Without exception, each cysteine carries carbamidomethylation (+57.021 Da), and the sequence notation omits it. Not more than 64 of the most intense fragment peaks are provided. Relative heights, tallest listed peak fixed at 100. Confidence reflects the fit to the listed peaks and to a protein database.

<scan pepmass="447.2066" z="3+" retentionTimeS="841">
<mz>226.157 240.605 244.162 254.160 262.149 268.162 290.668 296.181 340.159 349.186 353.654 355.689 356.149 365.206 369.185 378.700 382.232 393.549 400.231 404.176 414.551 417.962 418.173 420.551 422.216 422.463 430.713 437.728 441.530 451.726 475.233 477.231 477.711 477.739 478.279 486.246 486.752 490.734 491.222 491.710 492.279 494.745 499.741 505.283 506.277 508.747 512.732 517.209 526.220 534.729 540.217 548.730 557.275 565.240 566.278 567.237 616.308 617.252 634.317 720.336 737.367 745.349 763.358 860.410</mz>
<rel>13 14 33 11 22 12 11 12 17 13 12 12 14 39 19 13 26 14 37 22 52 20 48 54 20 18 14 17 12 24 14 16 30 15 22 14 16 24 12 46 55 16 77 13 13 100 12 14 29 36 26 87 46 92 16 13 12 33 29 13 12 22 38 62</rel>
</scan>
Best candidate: RRS(ph)PEEFNPK (near certain)
Modified residues: phosphorylation on S3; Calculated mass: 1338.6082 Da; Mass error: -7.6 ppm; Intensity explained: 40%; Cleavages seen: 6 of 9; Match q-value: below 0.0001; Protein: TBC1 domain family member 9 (TBC1D9, Q6ZT07); Species: Homo sapiens; Measured neutral mass: 1338.598 Da; Order not shown by the fragments: R1-S3, P9-K10
Fragment annotation: y2 at 244.162 | y5 at 634.317 | y6 at 763.358 | y7 at 860.410 | y7^2 at 430.713 | b3^2 at 240.605 | b5^2 at 353.654 | b6^2 at 418.173 | b7^2 at 491.710 | b8^2 at 548.730 | y5-18 at 616.308 | y6-18 at 745.349 | b2-17 at 296.181 | b3-98 at 382.232 | b6-98 at 737.367 | b6-98^2 at 369.185 | b8-98^2 at 499.741 | b8-17^2 at 540.217 | p-98^3 at 414.551 | p-17^3 at 441.530 | PEEFN internal at 617.252

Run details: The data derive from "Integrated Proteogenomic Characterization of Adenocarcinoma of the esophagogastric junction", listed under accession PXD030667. Taxonomy: Homo sapiens. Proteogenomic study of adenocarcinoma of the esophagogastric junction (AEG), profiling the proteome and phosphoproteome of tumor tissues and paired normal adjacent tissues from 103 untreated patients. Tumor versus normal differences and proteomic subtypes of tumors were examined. Cleaved with trypsin. MS used: autoflex.